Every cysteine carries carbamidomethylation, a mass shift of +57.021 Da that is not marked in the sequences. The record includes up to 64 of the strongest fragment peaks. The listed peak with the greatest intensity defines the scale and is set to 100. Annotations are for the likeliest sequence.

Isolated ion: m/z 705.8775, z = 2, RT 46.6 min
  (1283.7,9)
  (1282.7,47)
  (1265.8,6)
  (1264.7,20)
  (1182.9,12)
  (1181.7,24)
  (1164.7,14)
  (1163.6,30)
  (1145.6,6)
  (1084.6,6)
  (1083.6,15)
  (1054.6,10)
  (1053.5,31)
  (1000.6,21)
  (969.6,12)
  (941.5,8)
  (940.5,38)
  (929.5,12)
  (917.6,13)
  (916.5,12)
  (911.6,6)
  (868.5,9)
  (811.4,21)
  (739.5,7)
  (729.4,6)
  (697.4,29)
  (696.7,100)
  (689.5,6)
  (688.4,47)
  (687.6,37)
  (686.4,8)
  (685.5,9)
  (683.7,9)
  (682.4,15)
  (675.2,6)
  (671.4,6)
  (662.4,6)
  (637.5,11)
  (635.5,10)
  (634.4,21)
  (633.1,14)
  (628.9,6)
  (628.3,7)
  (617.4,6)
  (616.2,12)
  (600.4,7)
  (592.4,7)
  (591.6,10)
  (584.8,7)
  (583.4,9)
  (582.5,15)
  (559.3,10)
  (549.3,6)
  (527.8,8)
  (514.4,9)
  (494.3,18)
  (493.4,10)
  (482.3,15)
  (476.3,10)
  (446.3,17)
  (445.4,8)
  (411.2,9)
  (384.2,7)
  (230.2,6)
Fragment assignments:
m/z 411.2: y3
m/z 482.3: y4
m/z 682.4: y6
m/z 811.4: y7
m/z 940.5: y8
m/z 1053.5: y9
m/z 527.8: y9(2+)
m/z 1181.7: y10
m/z 1282.7: y11
m/z 600.4: b5
m/z 729.4: b6
m/z 929.5: b8
m/z 1000.6: b9
m/z 1163.6: b10
m/z 1264.7: b11
m/z 911.6: b8-H2O
m/z 1145.6: b10-H2O
m/z 633.1: b11(2+) or y11-H2O(2+)
m/z 696.7: precursor-H2O(2+)
m/z 941.5: y8+i
m/z 1054.6: y9+i
m/z 1164.7: b10+i
m/z 1182.9: y10+i
m/z 1265.8: b11+i
m/z 1283.7: y11+i
Shortlist:
* KTQLEETVAYTK: confident
Modified residues: none | Calculated monoisotopic mass: 1409.7402 Da | Protein match: Uncharacterized protein (NWMN_1631, A0A0H3KH29) | Residues: 72-83 | Taxon: Staphylococcus aureus | Neutral mass: 1409.740 Da

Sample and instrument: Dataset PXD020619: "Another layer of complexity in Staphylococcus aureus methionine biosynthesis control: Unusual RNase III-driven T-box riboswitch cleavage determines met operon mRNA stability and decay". Derived from Staphylococcus aureus subsp. aureus str. Newman. The protease used was trypsin. Precursors were fragmented using CID. The fragment scans are low resolution (about ±0.5 m/z).